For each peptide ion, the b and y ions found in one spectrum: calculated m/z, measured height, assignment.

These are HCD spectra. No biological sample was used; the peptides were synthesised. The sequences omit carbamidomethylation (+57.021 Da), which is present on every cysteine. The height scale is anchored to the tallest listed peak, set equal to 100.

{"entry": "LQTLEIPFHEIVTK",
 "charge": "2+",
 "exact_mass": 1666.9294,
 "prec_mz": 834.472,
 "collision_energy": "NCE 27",
 "ions": {"147.113": [14.2, "y1"], "242.150": [41.4, "b2"], "248.160": [8.4, "y2"], "343.198": [28.7, "b3"], "347.229": [10.4, "y3"], "585.324": [22.3, "b5"], "713.901": [15.2, "y12++"], "970.536": [100.0, "y8"], "1083.620": [17.5, "y9"], "1208.631": [19.3, "b10"], "1212.662": [12.5, "y10"], "1325.746": [15.1, "y11"], "1426.794": [29.5, "y12"]}}

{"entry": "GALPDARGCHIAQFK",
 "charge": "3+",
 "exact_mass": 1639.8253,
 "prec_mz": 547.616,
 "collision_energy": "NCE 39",
 "ions": {"129.066": [24.3, "b2"], "147.113": [62.3, "y1"], "242.150": [12.6, "b3"], "294.181": [100.0, "y2"], "369.698": [1.8, "b8++"], "372.214": [2.8, "y6++"], "422.240": [18.5, "y3"], "449.714": [2.4, "b9++"], "452.229": [1.6, "y7++"], "480.740": [4.0, "y8++"], "493.277": [68.5, "y4"], "518.243": [4.0, "b10++"], "558.790": [2.5, "y9++"], "594.309": [76.8, "y10++"], "606.361": [18.3, "y5"], "610.304": [3.7, "b12++"], "651.822": [24.4, "y11++"], "700.349": [56.0, "y12++"], "738.389": [10.2, "b8"], "743.420": [4.6, "y6"], "756.891": [3.4, "y13++"], "903.451": [1.8, "y7"], "960.472": [5.9, "y8"], "1035.479": [1.7, "b10"]}}

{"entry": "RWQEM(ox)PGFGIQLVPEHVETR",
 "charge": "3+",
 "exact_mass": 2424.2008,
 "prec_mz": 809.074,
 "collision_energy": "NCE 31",
 "ions": {"175.119": [4.1, "y1"], "276.167": [6.8, "y2"], "321.172": [5.9, "y5++"], "374.166": [1.7, "b5++"], "405.209": [1.3, "y3"], "434.220": [20.1, "y7++"], "451.203": [4.2, "b7++"], "471.246": [1.8, "b3"], "483.754": [3.3, "y8++"], "504.278": [3.5, "y4"], "524.737": [4.6, "b8++"], "553.248": [10.7, "b9++"], "609.790": [6.6, "b10++"], "641.337": [9.2, "y5"], "673.819": [9.0, "b11++"], "730.361": [12.8, "b12++"], "747.324": [17.7, "b5"], "770.379": [3.7, "y6"], "867.432": [100.0, "y7"], "901.398": [5.9, "b7"], "966.500": [16.9, "y8"], "1011.007": [1.6, "b17++"], "1048.467": [8.9, "b8"], "1079.584": [10.7, "y9"], "1105.488": [13.4, "b9"], "1207.643": [8.1, "y10"], "1218.572": [9.1, "b10"], "1346.631": [3.4, "b11"], "1459.715": [1.8, "b12"], "1558.783": [2.7, "b13"]}}

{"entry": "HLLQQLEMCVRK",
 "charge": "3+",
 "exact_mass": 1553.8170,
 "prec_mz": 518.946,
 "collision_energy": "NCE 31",
 "ions": {"147.113": [5.7, "y1"], "246.650": [20.5, "b4++"], "251.150": [41.0, "b2"], "281.660": [5.1, "y4++"], "303.214": [7.7, "y2"], "310.679": [19.7, "b5++"], "347.180": [15.7, "y5++"], "364.234": [25.7, "b3"], "367.221": [5.5, "b6++"], "402.282": [10.4, "y3"], "411.702": [5.9, "y6++"], "431.743": [1.0, "b7++"], "468.244": [6.6, "y7++"], "492.293": [60.0, "b4"], "532.273": [2.9, "y8++"], "562.313": [47.4, "y4"], "596.302": [3.6, "y9++"], "620.352": [85.8, "b5"], "626.812": [1.1, "b10++"], "652.844": [18.4, "y10++"], "693.353": [90.4, "y5"], "709.386": [11.3, "y11++"], "733.436": [18.6, "b6"], "822.396": [100.0, "y6"], "862.478": [14.7, "b7"], "935.480": [26.6, "y7"], "993.519": [0.8, "b8"], "1063.539": [9.1, "y8"], "1191.597": [0.7, "y9"]}}

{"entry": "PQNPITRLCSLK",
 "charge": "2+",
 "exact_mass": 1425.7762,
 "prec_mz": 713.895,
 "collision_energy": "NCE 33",
 "ions": {"147.113": [30.1, "y1"], "226.119": [92.0, "b2"], "260.197": [6.4, "y2"], "340.162": [56.2, "b3"], "347.229": [9.8, "y3"], "507.260": [6.7, "y4"], "540.785": [3.3, "b9++"], "544.318": [10.6, "y9++"], "584.301": [8.0, "b10++"], "601.340": [24.5, "y10++"], "640.843": [4.7, "b11++"], "665.369": [12.0, "y11++"], "776.445": [7.6, "y6"], "807.447": [7.4, "b7"], "877.492": [14.9, "y7"], "920.531": [6.9, "b8"], "990.576": [8.4, "y8"], "1080.562": [3.0, "b9"], "1087.629": [100.0, "y9"], "1167.594": [7.8, "b10"], "1201.672": [85.3, "y10"], "1280.678": [9.1, "b11"], "1329.731": [4.8, "y11"]}}

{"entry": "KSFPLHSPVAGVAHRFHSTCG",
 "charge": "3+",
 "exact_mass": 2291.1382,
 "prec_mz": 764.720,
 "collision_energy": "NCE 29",
 "ions": {"216.134": [15.8, "b2"], "236.070": [98.3, "y2"], "337.118": [26.9, "y3"], "363.203": [36.9, "b3"], "424.150": [22.4, "y4"], "497.279": [17.2, "b9++"], "501.222": [13.4, "y8++"], "532.798": [9.2, "b10++"], "536.741": [26.0, "y9++"], "561.209": [23.1, "y5"], "561.309": [25.6, "b11++"], "573.340": [9.2, "b5"], "610.843": [22.6, "b12++"], "614.786": [14.6, "y11++"], "708.277": [11.2, "y6"], "710.398": [19.2, "b6"], "748.365": [65.7, "y14++"], "791.881": [47.0, "y15++"], "797.430": [23.8, "b7"], "860.410": [59.3, "y16++"], "864.378": [20.6, "y7"], "916.952": [17.9, "y17++"], "935.005": [35.4, "b17++"], "965.479": [100.0, "y18++"], "1001.437": [42.6, "y8"], "1039.013": [16.5, "y19++"], "1072.474": [30.7, "y9"], "1082.529": [21.5, "y20++"], "1228.564": [11.7, "y11"]}}

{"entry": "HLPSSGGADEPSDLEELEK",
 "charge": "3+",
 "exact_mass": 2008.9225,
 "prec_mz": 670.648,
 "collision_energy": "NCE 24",
 "ions": {"147.113": [3.3, "y1"], "251.150": [9.0, "b2"], "276.155": [2.9, "y2"], "290.148": [1.3, "b6++"], "318.659": [3.3, "b7++"], "354.177": [6.9, "b8++"], "389.239": [3.6, "y3"], "411.691": [7.0, "b9++"], "435.235": [2.5, "b4"], "476.212": [9.1, "b10++"], "518.282": [4.1, "y4"], "522.267": [3.1, "b5"], "524.738": [1.0, "b11++"], "530.264": [100.0, "y9++"], "568.254": [0.7, "b12++"], "579.289": [4.7, "b6"], "594.785": [1.5, "y10++"], "636.310": [16.3, "b7"], "647.325": [9.0, "y5"], "652.299": [1.5, "y11++"], "682.310": [1.0, "b14++"], "707.347": [22.9, "b8"], "746.831": [1.2, "b15++"], "760.409": [6.2, "y6"], "822.374": [27.3, "b9"], "867.894": [1.0, "b17++"], "875.436": [7.9, "y7"], "880.397": [2.7, "y17++"], "951.417": [47.3, "b10"], "962.468": [15.1, "y8"], "1059.520": [69.6, "y9"], "1188.563": [3.4, "y10"], "1250.528": [2.1, "b13"], "1303.590": [3.4, "y11"]}}

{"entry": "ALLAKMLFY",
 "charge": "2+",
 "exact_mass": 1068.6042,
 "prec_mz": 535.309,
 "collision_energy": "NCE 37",
 "ions": {"182.081": [100.0, "y1"], "185.128": [96.7, "b2"], "298.213": [34.1, "b3"], "329.150": [41.3, "y2"], "369.250": [15.0, "b4"], "442.234": [3.0, "y3"], "497.345": [7.9, "b5"], "573.274": [2.1, "y4"], "628.385": [36.0, "b6"], "701.369": [21.8, "y5"], "741.469": [21.4, "b7"], "772.406": [24.5, "y6"], "885.490": [13.0, "y7"], "888.538": [4.2, "b8"]}}

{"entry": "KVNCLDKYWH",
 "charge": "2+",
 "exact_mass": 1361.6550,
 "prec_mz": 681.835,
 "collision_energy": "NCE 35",
 "ions": {"156.077": [100.0, "y1"], "228.171": [3.1, "b2"], "308.168": [0.6, "b5++"], "342.156": [20.3, "y2"], "342.214": [3.0, "b3"], "502.244": [3.0, "b4"], "505.219": [7.8, "y3"], "511.232": [3.1, "y7++"], "568.253": [5.5, "y8++"], "604.300": [0.7, "b9++"], "615.328": [3.7, "b5"], "617.787": [1.1, "y9++"], "633.314": [7.6, "y4"], "730.355": [10.2, "b6"], "748.341": [5.5, "y5"], "858.450": [5.4, "b7"], "861.425": [4.6, "y6"], "1021.514": [7.9, "b8"], "1135.499": [7.2, "y8"], "1207.593": [4.8, "b9"], "1234.567": [1.7, "y9"]}}

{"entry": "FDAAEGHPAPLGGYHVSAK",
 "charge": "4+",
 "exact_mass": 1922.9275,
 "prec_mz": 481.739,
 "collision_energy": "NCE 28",
 "ions": {"147.113": [7.6, "y1"], "263.103": [39.5, "b2"], "271.158": [4.7, "y5++"], "305.182": [6.9, "y3"], "334.140": [6.7, "b3"], "381.201": [2.2, "y7++"], "399.552": [8.0, "y12+++"], "404.250": [5.4, "y4"], "409.711": [6.8, "y8++"], "448.698": [2.3, "b9++"], "464.246": [9.5, "y14+++"], "507.260": [17.2, "y15+++"], "514.780": [37.4, "y10++"], "530.939": [34.9, "y16+++"], "541.309": [7.4, "y5"], "550.298": [6.0, "y11++"], "554.618": [100.0, "y17+++"], "592.960": [47.8, "y18+++"], "598.825": [26.5, "y12++"], "667.354": [4.3, "y13++"], "695.865": [8.9, "y14++"], "760.386": [15.4, "y15++"], "761.394": [10.6, "y7"], "795.905": [16.4, "y16++"], "818.416": [19.6, "y8"], "931.500": [4.1, "y9"], "1028.552": [7.1, "y10"], "1196.642": [3.0, "y12"]}}

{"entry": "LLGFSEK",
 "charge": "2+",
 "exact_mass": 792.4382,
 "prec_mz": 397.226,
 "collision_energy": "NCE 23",
 "ions": {"147.113": [4.6, "y1"], "227.175": [28.7, "b2"], "276.155": [0.8, "y2"], "284.197": [3.7, "b3"], "340.684": [1.6, "y6++"], "363.187": [2.4, "y3"], "510.256": [2.8, "y4"], "567.277": [100.0, "y5"], "680.361": [24.8, "y6"]}}

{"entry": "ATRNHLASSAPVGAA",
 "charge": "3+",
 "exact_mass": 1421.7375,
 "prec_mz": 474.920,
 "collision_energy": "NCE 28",
 "ions": {"161.092": [18.0, "y2"], "218.114": [7.4, "y3"], "347.193": [4.9, "b6++"], "469.744": [8.9, "b9++"], "505.262": [100.0, "b10++"], "553.789": [14.6, "b11++"], "603.323": [19.9, "b12++"], "631.834": [71.5, "b13++"], "667.352": [10.6, "b14++"], "764.416": [6.8, "b7"], "1009.517": [24.4, "b10"]}}

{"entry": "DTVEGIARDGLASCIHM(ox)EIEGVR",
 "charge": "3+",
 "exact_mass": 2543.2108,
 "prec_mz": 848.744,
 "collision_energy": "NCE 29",
 "ions": {"175.119": [3.7, "y1"], "217.082": [2.2, "b2"], "331.209": [1.8, "y3"], "445.193": [0.8, "b4"], "460.251": [0.8, "y4"], "493.740": [4.3, "y8++"], "550.282": [1.8, "y9++"], "564.288": [0.8, "b11++"], "573.336": [1.0, "y5"], "702.378": [2.4, "y6"], "709.332": [0.9, "y12++"], "794.385": [1.0, "y14++"], "842.437": [1.9, "b8"], "849.413": [100.0, "y7"], "921.927": [1.1, "b17++"], "957.464": [2.2, "b9"], "965.467": [2.3, "y17++"], "986.449": [3.6, "b18++"], "986.472": [3.6, "y8"], "1099.556": [1.3, "y9"], "1107.512": [1.5, "b20++"], "1115.041": [1.9, "y20++"], "1127.569": [1.3, "b11"], "1164.575": [1.2, "y21++"], "1185.557": [1.2, "b22++"], "1198.606": [1.0, "b12"], "1445.669": [1.0, "b14"], "1530.740": [0.8, "y13"], "1558.753": [1.3, "b15"]}}

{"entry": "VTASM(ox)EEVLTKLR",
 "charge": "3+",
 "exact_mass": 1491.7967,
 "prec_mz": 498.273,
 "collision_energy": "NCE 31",
 "ions": {"175.119": [38.1, "y1"], "201.123": [46.0, "b2"], "288.203": [9.7, "y2"], "416.298": [7.1, "y3"], "429.774": [5.7, "y7++"], "517.346": [26.8, "y4"], "567.813": [21.0, "y9++"], "611.329": [61.5, "y10++"], "630.430": [26.6, "y5"], "646.848": [100.0, "y11++"], "697.371": [46.8, "y12++"], "729.498": [22.2, "y6"], "858.541": [16.6, "y7"], "987.583": [17.4, "y8"]}}